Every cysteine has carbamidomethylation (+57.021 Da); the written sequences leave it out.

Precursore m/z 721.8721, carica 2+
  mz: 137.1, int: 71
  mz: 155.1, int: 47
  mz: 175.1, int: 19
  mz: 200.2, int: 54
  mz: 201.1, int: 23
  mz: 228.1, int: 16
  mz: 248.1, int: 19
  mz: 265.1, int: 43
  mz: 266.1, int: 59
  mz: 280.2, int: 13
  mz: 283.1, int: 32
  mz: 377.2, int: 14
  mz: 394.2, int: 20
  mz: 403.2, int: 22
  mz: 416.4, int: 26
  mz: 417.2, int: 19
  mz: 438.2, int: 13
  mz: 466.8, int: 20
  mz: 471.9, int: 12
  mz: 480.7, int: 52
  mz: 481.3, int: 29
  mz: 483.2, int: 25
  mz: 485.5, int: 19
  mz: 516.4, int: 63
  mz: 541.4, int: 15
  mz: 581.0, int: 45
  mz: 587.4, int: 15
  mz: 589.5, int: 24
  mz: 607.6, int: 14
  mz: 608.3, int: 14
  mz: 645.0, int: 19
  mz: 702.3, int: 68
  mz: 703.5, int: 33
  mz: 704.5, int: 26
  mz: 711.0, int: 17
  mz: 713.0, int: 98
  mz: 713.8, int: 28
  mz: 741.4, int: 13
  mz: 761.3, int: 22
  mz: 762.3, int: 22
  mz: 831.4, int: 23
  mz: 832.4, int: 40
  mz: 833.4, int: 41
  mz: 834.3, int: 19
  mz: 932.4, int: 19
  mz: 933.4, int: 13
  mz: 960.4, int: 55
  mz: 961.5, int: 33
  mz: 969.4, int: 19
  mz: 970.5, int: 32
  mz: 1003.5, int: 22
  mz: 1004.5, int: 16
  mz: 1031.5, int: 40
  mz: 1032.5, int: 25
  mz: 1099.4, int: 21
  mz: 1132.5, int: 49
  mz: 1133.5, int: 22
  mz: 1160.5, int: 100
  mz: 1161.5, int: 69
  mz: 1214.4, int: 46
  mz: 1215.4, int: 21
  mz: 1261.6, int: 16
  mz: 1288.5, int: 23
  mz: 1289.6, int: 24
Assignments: 155.1 [y_1+ +K(+8)] | 283.1 [y_2+ +Q] | 483.2 [y_4+ +AE] | 741.4 [y_6+ +EE] | 969.4 [y_8+ +LD] | 280.2 [b_2+ +R(+10)L] | 417.2 [b_3+ +H] | 587.4 [b_5+ +GL] | 702.3 [b_6+ +D] | 831.4 [b_7+ +E] | 416.4 [b_7++] | 960.4 [b_8+ +E] | 480.7 [b_8++] | 1031.5 [b_9+ +A] | 516.4 [b_9++] | 1160.5 [b_10+ +E] | 581.0 [b_10++] | 1288.5 [b_11+ +Q] | 645.0 [b_11++] | 137.1 [y_1-H2O+] | 265.1 [y_2-H2O+] | 266.1 [y_2-NH3+] | 394.2 [y_3-H2O+] | 932.4 [a_8+] | 713.0 [precursor-H2O++] | 703.5 [b_6+ isotope] | 961.5 [b_8+ isotope] | 1032.5 [b_9+ isotope] | 1161.5 [b_10+ isotope] | 1289.6 [b_11+ isotope]
Likeliest peptide: R(+10)LHGLDEEAEQK(+8) - almost certain
PTMs: a heavy SILAC label on R1 and a heavy SILAC label on K12; Molecular formula: C47[13C]12H97N13[15N]6O22; Calculated monoisotopic mass: 1441.7280 Da; Matched intensity: 60%; Bond coverage: 10 of 11; Source protein: DNA replication licensing factor MCM4 (MCM4, P33991); Protein positions: 428-439; Organism: Homo sapiens; Order not shown by the fragments: R1-L2

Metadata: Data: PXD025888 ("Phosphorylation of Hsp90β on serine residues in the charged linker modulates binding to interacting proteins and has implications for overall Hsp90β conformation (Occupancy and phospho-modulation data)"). organism=Homo sapiens. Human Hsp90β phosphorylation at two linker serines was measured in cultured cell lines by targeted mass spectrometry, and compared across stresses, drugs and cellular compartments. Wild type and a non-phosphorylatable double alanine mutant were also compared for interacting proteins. Analysis was carried out on Orbitrap Fusion. Fragment masses are of low resolution, good to about 0.5 m/z.